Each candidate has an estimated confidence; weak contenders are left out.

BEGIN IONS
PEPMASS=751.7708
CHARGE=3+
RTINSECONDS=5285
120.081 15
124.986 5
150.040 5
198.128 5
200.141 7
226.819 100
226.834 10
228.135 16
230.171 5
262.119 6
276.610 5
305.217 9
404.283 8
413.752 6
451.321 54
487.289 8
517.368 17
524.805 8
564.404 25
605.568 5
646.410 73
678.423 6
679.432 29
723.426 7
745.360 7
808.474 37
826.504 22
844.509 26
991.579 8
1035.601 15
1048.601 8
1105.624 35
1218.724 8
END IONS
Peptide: (+304.21)-VLEPTFGGINLEDIK(+304.21)
How sure: 99%
Also possible: none found
Modifications: a TMTpro tag on the N-terminus and a TMTpro tag on K15 | Monoisotopic mass: 2252.2913 Da | Error: -0.3 ppm | Explained intensity: 68% | Bonds covered: 12 of 14 | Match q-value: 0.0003 | Residues whose order the peaks leave open: P4-T5, N10-L11
Explained peaks:
  120.081 imm(F)
  200.141 IN-CO internal
  228.135 IN internal
  262.119 FGG internal
  305.217 tag ion
  404.283 b1+
  451.321 y1+
  517.368 b2+
  564.404 y2+
  646.410 b3+
  679.432 y3+
  808.474 y4+
  826.504 b5-H2O+
  844.509 b5+
  991.579 b6+
  1035.601 y6+
  1048.601 b7+
  1105.624 b8+

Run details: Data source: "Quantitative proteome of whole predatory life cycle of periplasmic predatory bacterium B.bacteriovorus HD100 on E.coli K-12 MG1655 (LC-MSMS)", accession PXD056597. The sample was obtained from Bdellovibrio bacteriovorus HD100. Sample conditions: strain: HD100 and K-12 MG1655; material: cell pellet; genotype: wild type; medium: Ca/HEPES buffer. Digest: trypsin. Instrument = Orbitrap Fusion Lumos.